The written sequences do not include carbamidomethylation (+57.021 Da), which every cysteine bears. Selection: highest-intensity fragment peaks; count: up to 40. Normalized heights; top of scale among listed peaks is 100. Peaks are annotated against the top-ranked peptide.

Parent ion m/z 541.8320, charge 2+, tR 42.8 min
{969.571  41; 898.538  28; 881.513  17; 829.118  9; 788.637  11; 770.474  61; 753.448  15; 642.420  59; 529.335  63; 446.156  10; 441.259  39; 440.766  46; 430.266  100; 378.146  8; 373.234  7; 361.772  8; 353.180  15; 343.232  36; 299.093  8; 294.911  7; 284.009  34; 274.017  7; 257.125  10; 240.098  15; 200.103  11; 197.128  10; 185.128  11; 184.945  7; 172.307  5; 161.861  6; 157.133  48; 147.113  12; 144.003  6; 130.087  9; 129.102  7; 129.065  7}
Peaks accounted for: 147.11 (y1); 343.23 (y3); 430.27 (y4); 529.34 (y5); 642.42 (y6); 770.47 (y7); 898.54 (y8); 969.57 (y9); 185.13 (b2); 129.10 (y1-18); 130.09 (y1-17); 753.45 (y7-17); 881.51 (y8-17); 440.77 (y8-18^2); 441.26 (y8-17^2); 157.13 (a2); 197.13 (PV internal); 200.10 (AQ internal); 257.13 (QQ internal)
What it could be: {"LAQQLVSPVK": 0.99}
Calculated mass: 1081.6495 Da
Precursor error: -0.1 ppm
Share of listed intensity explained: 79%
Order not shown by the fragments: P8-V9

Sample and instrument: Sample source (organism): Homo sapiens. Fragmentation type: HCD.